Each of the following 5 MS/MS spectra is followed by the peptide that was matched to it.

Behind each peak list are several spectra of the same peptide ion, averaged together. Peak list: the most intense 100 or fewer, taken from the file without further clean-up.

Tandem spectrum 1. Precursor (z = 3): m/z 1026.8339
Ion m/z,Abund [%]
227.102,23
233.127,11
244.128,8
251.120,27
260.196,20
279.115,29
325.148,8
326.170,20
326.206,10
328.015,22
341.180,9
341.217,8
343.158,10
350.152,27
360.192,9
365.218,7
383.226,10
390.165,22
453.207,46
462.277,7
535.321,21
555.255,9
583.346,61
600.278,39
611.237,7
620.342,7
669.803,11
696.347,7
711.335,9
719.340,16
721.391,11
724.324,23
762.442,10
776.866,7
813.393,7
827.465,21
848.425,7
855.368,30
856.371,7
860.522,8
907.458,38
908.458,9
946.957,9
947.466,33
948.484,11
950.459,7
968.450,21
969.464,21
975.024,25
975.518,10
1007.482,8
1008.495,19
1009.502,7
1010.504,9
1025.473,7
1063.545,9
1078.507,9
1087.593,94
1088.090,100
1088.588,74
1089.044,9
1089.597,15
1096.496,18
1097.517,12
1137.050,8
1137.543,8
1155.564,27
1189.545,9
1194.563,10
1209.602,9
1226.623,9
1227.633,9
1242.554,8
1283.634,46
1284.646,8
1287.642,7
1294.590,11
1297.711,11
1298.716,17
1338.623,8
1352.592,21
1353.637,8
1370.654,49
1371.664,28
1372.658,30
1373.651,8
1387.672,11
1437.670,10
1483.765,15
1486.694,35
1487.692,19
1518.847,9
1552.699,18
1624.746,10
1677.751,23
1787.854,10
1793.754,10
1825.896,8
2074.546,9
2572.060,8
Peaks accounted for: 260.20 [y2], 462.28 [y4], 620.34 [y6], 721.39 [y7], 848.43 [b9-CH4SO], 907.46 [y9], 908.46 [y9 iso1], 1008.50 [y10], 1009.50 [y10 iso1], 1010.50 [y10 iso2], 1155.56 [y11], 1209.60 [y12-NH3], 1226.62 [y12], 1227.63 [y12 iso1], 1283.63 [y13], 1284.65 [y13 iso1], 1353.64 [y14-NH3], 1370.65 [y14], 1371.66 [y14 iso1], 1372.66 [y14 iso2], 1373.65 [y14 iso3], 1483.77 [y15], 1825.90 [y18]
Matches:
#1 EGSHIM[Oxidation]LGAQNVDLNLSGAFTGETSAAMLK, high

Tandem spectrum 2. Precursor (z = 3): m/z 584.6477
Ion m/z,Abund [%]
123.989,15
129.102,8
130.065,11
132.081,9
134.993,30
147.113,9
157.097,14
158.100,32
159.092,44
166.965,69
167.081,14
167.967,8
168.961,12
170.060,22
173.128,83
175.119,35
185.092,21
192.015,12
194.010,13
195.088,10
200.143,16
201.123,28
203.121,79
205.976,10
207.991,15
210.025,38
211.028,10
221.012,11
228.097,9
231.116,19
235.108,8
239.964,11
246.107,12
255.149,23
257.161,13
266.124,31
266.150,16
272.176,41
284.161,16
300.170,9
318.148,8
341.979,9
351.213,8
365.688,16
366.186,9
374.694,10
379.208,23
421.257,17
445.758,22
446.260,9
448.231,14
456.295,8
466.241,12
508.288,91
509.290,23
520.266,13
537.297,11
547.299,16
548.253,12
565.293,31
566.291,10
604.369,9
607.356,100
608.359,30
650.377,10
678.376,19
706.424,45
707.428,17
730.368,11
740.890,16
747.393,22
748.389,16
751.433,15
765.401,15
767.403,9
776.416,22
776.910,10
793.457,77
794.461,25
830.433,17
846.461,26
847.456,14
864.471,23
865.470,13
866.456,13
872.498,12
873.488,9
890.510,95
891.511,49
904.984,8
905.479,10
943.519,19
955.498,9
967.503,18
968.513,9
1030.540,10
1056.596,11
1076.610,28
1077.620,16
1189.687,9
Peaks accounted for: 129.10 [y1-H2O], 147.11 [y1], 173.13 [a2], 201.12 [b2], 740.89 [y14(2+)], 767.40 [y15-H2O(2+)], 776.42 [y15(2+)], 776.91 [y15(2+) iso1], 830.43 [y8], 943.52 [y9], 1056.60 [y10]
Matches:
#1 SIATGEHIISHTASSIK, high

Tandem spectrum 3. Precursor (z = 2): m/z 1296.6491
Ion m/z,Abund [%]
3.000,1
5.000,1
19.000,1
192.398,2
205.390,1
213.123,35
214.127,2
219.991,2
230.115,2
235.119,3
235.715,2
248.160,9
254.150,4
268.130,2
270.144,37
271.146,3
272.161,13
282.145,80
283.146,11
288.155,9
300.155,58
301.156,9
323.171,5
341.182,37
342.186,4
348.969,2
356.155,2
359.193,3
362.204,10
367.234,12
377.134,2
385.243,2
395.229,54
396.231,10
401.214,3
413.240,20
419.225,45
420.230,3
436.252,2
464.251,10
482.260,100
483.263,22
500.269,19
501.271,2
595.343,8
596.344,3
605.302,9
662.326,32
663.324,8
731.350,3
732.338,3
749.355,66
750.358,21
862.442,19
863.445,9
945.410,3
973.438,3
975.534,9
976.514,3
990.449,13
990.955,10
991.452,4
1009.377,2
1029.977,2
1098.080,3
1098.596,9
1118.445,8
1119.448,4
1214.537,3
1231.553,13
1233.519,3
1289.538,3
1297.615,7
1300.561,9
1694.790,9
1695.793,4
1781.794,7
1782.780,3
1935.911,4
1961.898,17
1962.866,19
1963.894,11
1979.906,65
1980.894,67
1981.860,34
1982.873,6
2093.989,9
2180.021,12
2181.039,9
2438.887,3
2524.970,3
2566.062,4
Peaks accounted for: 230.12 [AGT internal], 248.16 [y2], 254.15 [b3-H2O], 270.14 [TVS-H2O internal], 271.15 [TVS-H2O internal iso1], 272.16 [b3], 288.16 [TVS internal], 301.16 [AAGT internal], 359.19 [ATVS internal], 362.20 [y3], 401.21 [y4-H2O], 419.23 [y4], 420.23 [y4 iso1], 605.30 [y5], 662.33 [y6], 663.32 [y6 iso1], 731.35 [y7-H2O], 732.34 [y7-NH3], 749.36 [y7], 750.36 [y7 iso1], 862.44 [y8], 863.45 [y8 iso1], 975.53 [y9]
Matches:
#1 VATVSLPRSCAAAGTECLISGWGNTK, high

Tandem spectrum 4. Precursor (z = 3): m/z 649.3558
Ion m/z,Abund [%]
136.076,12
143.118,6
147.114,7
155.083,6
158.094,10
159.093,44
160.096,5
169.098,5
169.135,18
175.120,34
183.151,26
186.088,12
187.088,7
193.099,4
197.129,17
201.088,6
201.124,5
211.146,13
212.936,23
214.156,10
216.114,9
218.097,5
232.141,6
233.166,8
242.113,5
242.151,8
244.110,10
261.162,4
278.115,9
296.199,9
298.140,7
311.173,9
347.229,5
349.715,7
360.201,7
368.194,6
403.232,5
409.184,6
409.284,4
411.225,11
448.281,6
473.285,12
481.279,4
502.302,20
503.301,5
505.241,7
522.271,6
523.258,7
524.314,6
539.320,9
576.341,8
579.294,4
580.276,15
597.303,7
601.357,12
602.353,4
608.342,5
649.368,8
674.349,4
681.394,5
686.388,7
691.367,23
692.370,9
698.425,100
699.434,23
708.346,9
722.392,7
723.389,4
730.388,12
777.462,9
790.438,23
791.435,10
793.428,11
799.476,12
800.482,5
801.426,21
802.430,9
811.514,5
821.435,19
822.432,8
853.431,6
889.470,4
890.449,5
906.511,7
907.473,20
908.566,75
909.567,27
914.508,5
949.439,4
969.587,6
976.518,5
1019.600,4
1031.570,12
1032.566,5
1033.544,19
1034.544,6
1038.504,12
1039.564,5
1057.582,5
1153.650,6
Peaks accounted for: 158.09 [a2], 175.12 [y1], 186.09 [b2], 242.11 [PGS internal], 296.20 [PVV internal], 311.17 [PVN internal], 349.72 [y6(2+)], 368.19 [GPVN internal], 403.23 [y3], 409.18 [b5-H2O], 409.28 [IPVV internal], 502.30 [y4], 503.30 [y4 iso1], 522.27 [b6-H2O], 524.31 [PVVID internal], 579.29 [b7-H2O], 597.30 [b7], 649.37 [prec(3+)], 681.39 [y6-NH3], 698.43 [y6], 699.43 [y6 iso1], 793.43 [b9], 811.51 [y7], 889.47 [b10-H2O], 890.45 [b10-NH3], 907.47 [b10], 908.57 [y8], 909.57 [y8 iso1], 1038.50 [b11], 1153.65 [y10]
Matches:
#1 [Carbamidomethyl]-AGPGSLGPVNMPIPVVIDR, very high

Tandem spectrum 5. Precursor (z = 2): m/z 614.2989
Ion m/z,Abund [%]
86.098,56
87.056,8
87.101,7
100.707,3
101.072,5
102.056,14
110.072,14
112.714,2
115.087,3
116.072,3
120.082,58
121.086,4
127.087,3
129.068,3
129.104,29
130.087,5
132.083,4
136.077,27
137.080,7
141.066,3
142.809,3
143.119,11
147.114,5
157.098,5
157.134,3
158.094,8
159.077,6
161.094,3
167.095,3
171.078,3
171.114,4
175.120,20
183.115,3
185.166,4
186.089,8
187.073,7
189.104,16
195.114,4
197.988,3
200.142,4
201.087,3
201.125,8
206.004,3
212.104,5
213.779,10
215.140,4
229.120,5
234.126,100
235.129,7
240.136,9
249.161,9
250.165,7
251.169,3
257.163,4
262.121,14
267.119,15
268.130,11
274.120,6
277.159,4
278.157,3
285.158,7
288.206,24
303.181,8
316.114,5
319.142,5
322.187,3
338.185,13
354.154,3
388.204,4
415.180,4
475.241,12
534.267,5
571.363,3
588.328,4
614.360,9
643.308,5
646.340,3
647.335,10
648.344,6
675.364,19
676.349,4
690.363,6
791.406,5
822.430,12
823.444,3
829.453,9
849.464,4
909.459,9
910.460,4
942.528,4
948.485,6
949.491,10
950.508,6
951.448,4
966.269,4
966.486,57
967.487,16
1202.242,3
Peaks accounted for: 86.10 [Imm-L/I], 87.06 [a1], 87.10 [Imm-L/I iso1], 110.07 [Imm-H], 120.08 [Imm-F], 121.09 [Imm-F iso1], 136.08 [Imm-Y], 137.08 [Imm-Y iso1], 158.09 [y1-NH3], 175.12 [y1], 183.12 [SL-H2O internal], 201.13 [SL internal], 234.13 [a2], 235.13 [a2 iso1], 262.12 [b2], 319.14 [b3], 338.19 [y2], 475.24 [y3], 588.33 [y4], 675.36 [y5], 822.43 [y6], 823.44 [y6 iso1], 909.46 [y7], 910.46 [y7 iso1], 948.49 [y8-H2O], 966.49 [y8], 967.49 [y8 iso1]
Matches:
#1 [Carbamidomethyl]-GFGSFSLHYR, very high

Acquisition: The sample was sourced from Escherichia coli. Fragment ions were generated by HCD.